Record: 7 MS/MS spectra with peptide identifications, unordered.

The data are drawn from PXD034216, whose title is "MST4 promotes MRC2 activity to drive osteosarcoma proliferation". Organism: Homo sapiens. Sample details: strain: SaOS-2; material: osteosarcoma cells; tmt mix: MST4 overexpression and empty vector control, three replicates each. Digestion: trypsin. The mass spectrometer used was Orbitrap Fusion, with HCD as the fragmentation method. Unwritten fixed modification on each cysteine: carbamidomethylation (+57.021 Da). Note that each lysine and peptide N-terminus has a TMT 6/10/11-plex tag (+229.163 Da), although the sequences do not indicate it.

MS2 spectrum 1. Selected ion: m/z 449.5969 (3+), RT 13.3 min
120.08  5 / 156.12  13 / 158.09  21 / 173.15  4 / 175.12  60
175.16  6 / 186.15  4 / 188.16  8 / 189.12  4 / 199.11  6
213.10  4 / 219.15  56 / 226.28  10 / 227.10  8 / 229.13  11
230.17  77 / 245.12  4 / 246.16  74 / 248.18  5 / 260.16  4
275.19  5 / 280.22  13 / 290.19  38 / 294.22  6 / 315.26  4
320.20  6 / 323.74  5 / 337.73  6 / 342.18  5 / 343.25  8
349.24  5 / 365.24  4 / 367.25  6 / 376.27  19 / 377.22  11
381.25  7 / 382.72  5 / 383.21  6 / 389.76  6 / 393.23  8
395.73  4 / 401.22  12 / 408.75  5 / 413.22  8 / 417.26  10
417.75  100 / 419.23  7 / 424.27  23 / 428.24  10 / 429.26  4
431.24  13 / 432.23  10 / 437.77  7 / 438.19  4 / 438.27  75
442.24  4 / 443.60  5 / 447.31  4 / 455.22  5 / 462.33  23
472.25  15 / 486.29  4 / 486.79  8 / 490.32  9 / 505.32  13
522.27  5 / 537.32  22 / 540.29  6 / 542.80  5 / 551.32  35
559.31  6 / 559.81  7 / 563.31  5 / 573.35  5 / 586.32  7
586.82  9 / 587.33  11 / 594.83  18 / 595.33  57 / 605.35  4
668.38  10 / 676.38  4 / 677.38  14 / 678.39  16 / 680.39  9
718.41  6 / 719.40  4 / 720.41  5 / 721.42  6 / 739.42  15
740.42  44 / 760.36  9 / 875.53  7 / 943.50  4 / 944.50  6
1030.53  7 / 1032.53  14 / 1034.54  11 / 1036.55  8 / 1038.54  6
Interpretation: KSSNPEAR
Est. probability: 0.99
Other contenders: none found
Ions assigned: 230.17 [cleaved tag], 438.27 [b4++], 246.16 [y2], 175.12 [y1], 551.32 [b6++], 158.09 [y1-NH3], 472.25 [y4], 229.13 [y2-NH3], 760.36 [y7], 486.79 [b5++], 381.25 [b3++], 875.53 [b4], 337.73 [b2++], 294.22 [b1++], 542.80 [b6-NH3++], 455.22 [y4-NH3], 443.60 [prec-H2O+++], 429.26 [b4-H2O++]

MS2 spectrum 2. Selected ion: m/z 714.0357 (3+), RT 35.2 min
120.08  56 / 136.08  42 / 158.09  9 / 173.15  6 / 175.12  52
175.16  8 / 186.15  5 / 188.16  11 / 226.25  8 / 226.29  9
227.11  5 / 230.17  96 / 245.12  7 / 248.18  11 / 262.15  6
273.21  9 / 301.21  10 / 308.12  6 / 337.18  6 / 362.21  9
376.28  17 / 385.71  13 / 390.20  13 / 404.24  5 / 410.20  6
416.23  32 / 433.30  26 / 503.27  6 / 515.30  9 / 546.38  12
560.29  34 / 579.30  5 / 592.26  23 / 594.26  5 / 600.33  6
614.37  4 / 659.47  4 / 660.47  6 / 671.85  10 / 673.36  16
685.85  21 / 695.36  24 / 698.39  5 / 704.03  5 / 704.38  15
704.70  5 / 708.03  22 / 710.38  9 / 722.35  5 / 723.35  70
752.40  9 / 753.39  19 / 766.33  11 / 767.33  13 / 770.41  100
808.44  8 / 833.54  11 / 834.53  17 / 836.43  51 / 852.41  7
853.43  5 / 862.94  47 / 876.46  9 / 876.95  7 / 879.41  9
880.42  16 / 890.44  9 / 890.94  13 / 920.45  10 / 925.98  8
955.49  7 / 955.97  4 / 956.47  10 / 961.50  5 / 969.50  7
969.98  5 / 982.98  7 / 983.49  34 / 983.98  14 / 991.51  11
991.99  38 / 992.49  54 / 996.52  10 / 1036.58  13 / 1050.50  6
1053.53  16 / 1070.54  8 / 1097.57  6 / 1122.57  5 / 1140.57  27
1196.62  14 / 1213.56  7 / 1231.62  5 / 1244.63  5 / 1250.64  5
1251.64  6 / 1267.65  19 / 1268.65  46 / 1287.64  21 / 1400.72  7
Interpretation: ADSGYLFSGSRPPSQVSR
Est. probability: 0.99
Other contenders: none found
Ions assigned: 770.41 [y7], 230.17 [cleaved tag], 723.35 [b5], 120.08 [immonium F], 175.12 [y1], 836.43 [b6], 862.94 [y16++], 136.08 [immonium Y], 983.49 [b7], 560.29 [b4], 416.23 [b2], 1140.57 [y11-NH3], 695.36 [a5], 708.03 [prec-H2O+++], 1287.64 [y12-NH3], 685.85 [b11++], 753.39 [y7-NH3], 673.36 [y6], 1053.53 [y10-NH3], 385.71 [y7++], 890.94 [b15++ isotope], 996.52 [y9-NH3], 301.21 [b1], 920.45 [y17++], 273.21 [a1], 158.09 [y1-NH3], 890.44 [b15++], 752.40 [y7-H2O], 808.44 [a6], 1070.54 [b8], 1400.72 [y13-NH3], 245.12 [y2-NH3], 410.20 [int(PPSQ)], 308.12 [int(SGY)], 337.18 [y6++], 503.27 [b3], 262.15 [y2], 579.30 [y11++]

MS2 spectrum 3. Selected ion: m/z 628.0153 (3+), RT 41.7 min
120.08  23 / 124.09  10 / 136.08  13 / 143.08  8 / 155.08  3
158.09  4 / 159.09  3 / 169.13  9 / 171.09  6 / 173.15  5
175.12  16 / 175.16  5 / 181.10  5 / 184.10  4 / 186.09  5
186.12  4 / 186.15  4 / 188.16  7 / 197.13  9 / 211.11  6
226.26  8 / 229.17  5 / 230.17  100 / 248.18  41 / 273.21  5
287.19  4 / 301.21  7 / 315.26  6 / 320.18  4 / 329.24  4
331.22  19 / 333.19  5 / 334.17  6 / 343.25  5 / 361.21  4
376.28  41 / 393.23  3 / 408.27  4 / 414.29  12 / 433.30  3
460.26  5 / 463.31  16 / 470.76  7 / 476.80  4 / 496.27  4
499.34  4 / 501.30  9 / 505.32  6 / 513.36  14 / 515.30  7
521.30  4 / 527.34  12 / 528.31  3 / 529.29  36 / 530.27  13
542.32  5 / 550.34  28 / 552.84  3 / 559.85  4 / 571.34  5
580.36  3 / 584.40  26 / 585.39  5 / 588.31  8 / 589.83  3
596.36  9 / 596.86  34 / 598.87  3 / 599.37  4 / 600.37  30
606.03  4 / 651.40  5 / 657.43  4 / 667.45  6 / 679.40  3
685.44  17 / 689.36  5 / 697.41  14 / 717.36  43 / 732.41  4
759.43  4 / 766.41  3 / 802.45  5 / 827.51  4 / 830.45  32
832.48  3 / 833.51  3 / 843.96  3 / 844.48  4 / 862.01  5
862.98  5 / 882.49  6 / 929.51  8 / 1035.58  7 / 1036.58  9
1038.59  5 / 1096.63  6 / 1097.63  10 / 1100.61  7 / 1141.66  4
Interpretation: TEQELVAGQFSSK
Est. probability: 0.99
Other contenders: none found
Ions assigned: 230.17 [cleaved tag], 717.36 [b4], 376.28 [y1], 830.45 [b5], 550.34 [y3], 120.08 [immonium F], 331.22 [b1], 463.31 [y2], 697.41 [y4], 929.51 [b6], 588.31 [b3], 882.49 [y6], 460.26 [b2], 802.45 [a5], 689.36 [a4], 679.40 [y4-H2O]

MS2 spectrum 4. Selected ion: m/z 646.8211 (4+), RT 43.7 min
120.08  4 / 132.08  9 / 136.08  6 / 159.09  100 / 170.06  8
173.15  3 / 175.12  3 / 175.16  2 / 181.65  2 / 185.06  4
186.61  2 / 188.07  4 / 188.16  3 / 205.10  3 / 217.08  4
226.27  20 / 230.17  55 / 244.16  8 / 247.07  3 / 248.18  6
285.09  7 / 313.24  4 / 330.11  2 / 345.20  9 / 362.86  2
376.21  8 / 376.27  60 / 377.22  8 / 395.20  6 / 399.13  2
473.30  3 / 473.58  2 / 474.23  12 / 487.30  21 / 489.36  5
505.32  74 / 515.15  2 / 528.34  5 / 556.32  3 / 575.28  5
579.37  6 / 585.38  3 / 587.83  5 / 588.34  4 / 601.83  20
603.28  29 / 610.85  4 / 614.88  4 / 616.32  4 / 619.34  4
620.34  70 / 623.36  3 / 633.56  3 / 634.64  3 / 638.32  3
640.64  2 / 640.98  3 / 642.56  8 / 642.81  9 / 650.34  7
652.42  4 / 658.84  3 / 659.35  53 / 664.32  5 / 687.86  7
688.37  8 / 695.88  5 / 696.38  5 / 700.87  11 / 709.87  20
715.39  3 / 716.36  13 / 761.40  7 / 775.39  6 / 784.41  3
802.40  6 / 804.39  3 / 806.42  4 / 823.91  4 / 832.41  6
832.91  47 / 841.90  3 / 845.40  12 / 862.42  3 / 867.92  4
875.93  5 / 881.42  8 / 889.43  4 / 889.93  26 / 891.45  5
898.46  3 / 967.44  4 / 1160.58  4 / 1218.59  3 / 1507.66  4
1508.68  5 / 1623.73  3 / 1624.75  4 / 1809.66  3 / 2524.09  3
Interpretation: DEELEKDTMDNWDEK
Est. probability: 0.99
Other contenders: none found
Ions assigned: 159.09 [immonium W], 505.32 [y2], 620.34 [y3], 376.27 [y1], 230.17 [cleaved tag], 659.35 [b7++], 832.91 [b10++], 603.28 [b3], 889.93 [b11++], 487.30 [y2-H2O], 709.87 [b8++], 601.83 [b6++], 716.36 [b4], 845.40 [b5], 700.87 [b8-H2O++], 642.81 [prec-NH3++++ isotope], 345.20 [b1], 642.56 [prec-NH3++++], 688.37 [a4], 244.16 [y2-H2O++], 881.42 [b11-NH3++], 650.34 [b7-H2O++], 395.20 [y4-NH3++], 775.39 [b9++], 575.28 [a3], 806.42 [y4], 823.91 [b10-H2O++], 217.08 [int(DT)], 247.07 [int(MD)]

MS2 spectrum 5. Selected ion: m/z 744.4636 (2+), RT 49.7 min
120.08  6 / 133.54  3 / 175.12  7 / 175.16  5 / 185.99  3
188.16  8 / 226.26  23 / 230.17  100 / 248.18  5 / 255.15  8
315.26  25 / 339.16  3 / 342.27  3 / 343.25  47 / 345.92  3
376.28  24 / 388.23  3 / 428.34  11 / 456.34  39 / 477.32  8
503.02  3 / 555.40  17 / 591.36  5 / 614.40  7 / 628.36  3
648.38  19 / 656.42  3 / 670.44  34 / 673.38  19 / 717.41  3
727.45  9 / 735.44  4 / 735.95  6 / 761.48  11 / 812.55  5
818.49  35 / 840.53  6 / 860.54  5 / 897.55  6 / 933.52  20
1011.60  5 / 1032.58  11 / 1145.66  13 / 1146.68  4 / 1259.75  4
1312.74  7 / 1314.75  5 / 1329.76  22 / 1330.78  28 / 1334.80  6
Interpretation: LLVDGLGNTK
Est. probability: 0.99
Other contenders: none found
Ions assigned: 230.17 [cleaved tag], 343.25 [b1], 456.34 [b2], 818.49 [y6], 670.44 [b4], 315.26 [a1], 376.28 [y1], 933.52 [y7], 648.38 [y4], 555.40 [b3], 1145.66 [y9], 1032.58 [y8], 761.48 [y5], 428.34 [a2], 727.45 [b5], 477.32 [y2], 840.53 [b6], 735.95 [prec-NH3++], 897.55 [b7], 1011.60 [b8], 591.36 [y3], 735.44 [prec-H2O++]

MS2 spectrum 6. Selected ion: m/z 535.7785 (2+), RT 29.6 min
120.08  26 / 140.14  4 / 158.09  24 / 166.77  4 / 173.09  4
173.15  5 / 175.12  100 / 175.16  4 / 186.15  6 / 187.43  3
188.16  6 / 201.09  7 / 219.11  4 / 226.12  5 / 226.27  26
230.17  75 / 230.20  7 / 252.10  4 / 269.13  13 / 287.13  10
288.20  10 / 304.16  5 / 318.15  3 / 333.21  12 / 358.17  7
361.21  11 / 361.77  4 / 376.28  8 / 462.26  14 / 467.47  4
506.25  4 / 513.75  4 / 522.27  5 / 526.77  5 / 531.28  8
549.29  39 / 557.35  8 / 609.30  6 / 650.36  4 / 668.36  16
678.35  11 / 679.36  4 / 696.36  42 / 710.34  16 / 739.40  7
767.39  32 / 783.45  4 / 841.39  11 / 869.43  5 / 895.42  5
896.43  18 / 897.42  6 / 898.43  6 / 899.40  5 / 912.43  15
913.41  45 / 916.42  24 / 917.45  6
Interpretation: MTSFAER
Est. probability: 0.99
Other contenders: none found
Ions assigned: 175.12 [y1], 230.17 [cleaved tag], 696.36 [b4], 549.29 [b3], 767.39 [b5], 120.08 [immonium F], 158.09 [y1-NH3], 896.43 [b6], 710.34 [y6], 462.26 [b2], 333.21 [a1], 361.21 [b1], 678.35 [b4-H2O], 287.13 [y2-NH3], 531.28 [b3-H2O], 739.40 [a5], 201.09 [int(AE)], 358.17 [y3-NH3], 609.30 [y5], 304.16 [y2], 522.27 [y4], 526.77 [prec-H2O++], 173.09 [int(AE-CO)], 219.11 [int(FA)]

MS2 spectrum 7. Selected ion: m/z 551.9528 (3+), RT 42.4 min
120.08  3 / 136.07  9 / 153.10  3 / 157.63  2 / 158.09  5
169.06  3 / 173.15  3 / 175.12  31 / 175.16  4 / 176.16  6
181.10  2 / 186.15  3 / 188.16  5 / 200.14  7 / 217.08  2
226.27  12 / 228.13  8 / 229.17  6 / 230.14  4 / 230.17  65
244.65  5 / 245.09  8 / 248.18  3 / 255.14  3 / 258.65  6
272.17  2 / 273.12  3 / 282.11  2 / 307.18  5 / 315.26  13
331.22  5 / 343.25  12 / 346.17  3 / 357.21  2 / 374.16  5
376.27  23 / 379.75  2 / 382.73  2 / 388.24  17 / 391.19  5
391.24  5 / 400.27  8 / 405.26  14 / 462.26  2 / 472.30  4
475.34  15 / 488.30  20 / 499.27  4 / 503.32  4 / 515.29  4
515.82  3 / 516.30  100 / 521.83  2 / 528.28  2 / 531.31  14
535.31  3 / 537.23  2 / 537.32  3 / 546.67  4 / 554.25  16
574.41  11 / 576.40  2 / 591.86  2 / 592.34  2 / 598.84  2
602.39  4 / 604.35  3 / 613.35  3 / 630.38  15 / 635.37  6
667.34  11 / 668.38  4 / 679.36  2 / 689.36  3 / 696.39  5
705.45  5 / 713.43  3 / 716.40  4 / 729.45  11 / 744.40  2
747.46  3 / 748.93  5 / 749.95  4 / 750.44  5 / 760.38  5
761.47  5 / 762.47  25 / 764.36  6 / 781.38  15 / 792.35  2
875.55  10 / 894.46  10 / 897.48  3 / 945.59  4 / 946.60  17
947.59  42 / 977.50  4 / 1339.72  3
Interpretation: TGQPM[+15.9949]INLYTDR
Est. probability: 0.99
Other contenders: none found
Ions assigned: 516.30 [b3], 230.17 [cleaved tag], 175.12 [y1], 488.30 [a3], 388.24 [b2], 554.25 [y4], 781.38 [y6], 667.34 [y5], 894.46 [y7], 136.07 [immonium Y], 764.36 [y6-NH3], 391.19 [y3], 696.39 [b5-CH4SO], 374.16 [y3-NH3], 760.38 [b5], 331.22 [b1], 158.09 [y1-NH3], 499.27 [b3-NH3], 977.50 [y8-CH4SO], 273.12 [y2-NH3], 613.35 [b4], 537.23 [y4-NH3]